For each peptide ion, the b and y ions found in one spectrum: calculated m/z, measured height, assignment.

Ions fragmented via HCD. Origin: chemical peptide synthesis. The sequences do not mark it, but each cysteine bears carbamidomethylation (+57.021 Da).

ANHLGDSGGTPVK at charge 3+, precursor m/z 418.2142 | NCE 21
147.113 24 y1+
172.121 9 y3++
186.087 2 b2+
222.644 7 y4++
246.181 6 y2+
251.155 3 y5++
279.666 1 y6++
304.643 30 b6++
323.146 14 b3+
323.182 34 y7++
343.234 83 y3+
348.159 32 b7++
376.670 12 b8++
380.695 1 y8++
405.180 5 b9++
436.230 14 b4+
444.282 20 y4+
455.704 7 b10++
465.748 1 y10++
493.252 17 b5+
501.303 61 y5+
504.231 2 b11++
534.278 4 y11++
553.765 2 b12++
558.325 100 y6+
591.299 12 y12++
608.279 49 b6+
645.357 29 y7+
695.311 15 b7+
752.332 5 b8+
760.384 3 y8+
809.354 12 b9+
817.405 2 y9+
910.401 4 b10+
930.489 1 y10+

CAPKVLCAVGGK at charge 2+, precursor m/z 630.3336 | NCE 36
147.113 50 y1+
204.134 43 y2+
232.075 54 b2+
261.156 100 y3+
329.128 31 b3+
360.224 34 y4+
431.261 22 y5+
466.273 25 y9++
514.800 75 y10++
556.291 9 b5+
591.292 48 y6+
669.375 57 b6+
704.376 64 y7+
803.444 85 y8+
900.443 17 b8+
931.539 33 y9+
1028.592 90 y10+

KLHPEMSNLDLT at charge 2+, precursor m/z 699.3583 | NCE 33
120.066 100 y1+
233.150 30 y2+
242.186 19 b2+
379.245 57 b3+
469.232 22 b8++
583.287 59 b10++
736.381 27 b6+
823.413 16 b7+
937.456 33 b8+
1050.540 21 b9+
1165.567 49 b10+

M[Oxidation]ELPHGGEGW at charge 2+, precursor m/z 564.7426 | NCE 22
205.097 36 y1+
262.119 41 y2+
277.085 53 b2+
370.162 2 y7++
390.169 56 b3+
426.704 3 y8++
434.187 6 b8++
448.183 1 y4+
462.698 14 b9++
491.225 1 y9++
505.204 11 y5+
624.281 12 b5+
642.263 9 y6+
681.302 3 b6+
738.324 5 b7+
739.316 100 y7+
852.400 54 y8+
867.367 31 b8+
924.388 39 b9+
981.442 10 y9+

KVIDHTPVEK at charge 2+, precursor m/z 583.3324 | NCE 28
147.113 57 y1+
228.171 18 b2+
276.155 25 y2+
341.255 12 b3+
413.209 6 y7++
445.758 6 b8++
456.282 32 b4+
469.751 33 y8++
472.277 60 y4+
510.280 36 b9++
519.285 48 y9++
573.324 28 y5+
593.341 14 b5+
694.388 29 b6+
710.383 49 y6+
890.509 26 b8+
938.494 100 y8+
1019.552 72 b9+
1037.563 50 y9+

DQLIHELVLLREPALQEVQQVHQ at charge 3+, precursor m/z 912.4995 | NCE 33
147.076 16 y1+
244.093 100 b2+
284.135 89 y2+
357.177 72 b3+
383.204 12 y3+
470.261 8 b4+
498.249 1 y8++
511.262 5 y4+
590.309 1 y10++
607.320 12 b5+
638.836 1 y11++
639.321 5 y5+
665.896 3 b11++
730.417 4 b12++
736.362 11 b6+
738.389 4 y6+
778.943 1 b13++
781.408 3 y13++
814.462 8 b14++
837.950 3 y14++
849.446 7 b7+
867.432 3 y7+
871.004 6 b15++
894.492 6 y15++
935.033 6 b16++
944.026 7 y16++
948.515 6 b8+
995.490 2 y8+
999.555 12 b17++
1000.568 14 y17++
1049.089 7 b18++
1061.599 4 b9+
1065.089 10 y18++
1108.575 1 y9+
1113.118 5 b19++
1133.619 18 y19++
1174.683 1 b10+
1177.147 4 b20++
1179.612 1 y10+
1190.161 5 y20++
1226.682 3 b21++
1246.703 1 y21++
1276.664 2 y11+
1330.784 1 b11+

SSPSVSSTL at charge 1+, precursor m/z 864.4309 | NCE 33
132.102 2 y1+
175.071 14 b2+
233.150 28 y2+
272.124 20 b3+
320.182 9 y3+
359.156 47 b4+
407.214 9 y4+
458.225 52 b5+
506.282 11 y5+
545.257 21 b6+
632.289 3 b7+
690.367 100 y7+
777.399 3 y8+

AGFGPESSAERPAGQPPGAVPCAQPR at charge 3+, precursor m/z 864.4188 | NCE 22
175.119 3 y1+
333.156 5 b4+
364.679 5 y6++
559.251 4 b6+
575.295 100 y11++
721.837 22 b15++
728.351 21 y6+
751.880 6 y15++
770.363 11 b16++
827.419 6 y7+
829.931 6 y16++
882.919 4 b19++
929.971 5 y18++
932.453 14 b20++
955.478 4 y9+
973.487 13 y19++
1017.003 14 y20++
1052.531 12 y10+
1081.524 6 y21++
1089.496 6 b11+
1130.050 9 y22++
1149.583 13 y11+
1442.666 21 b15+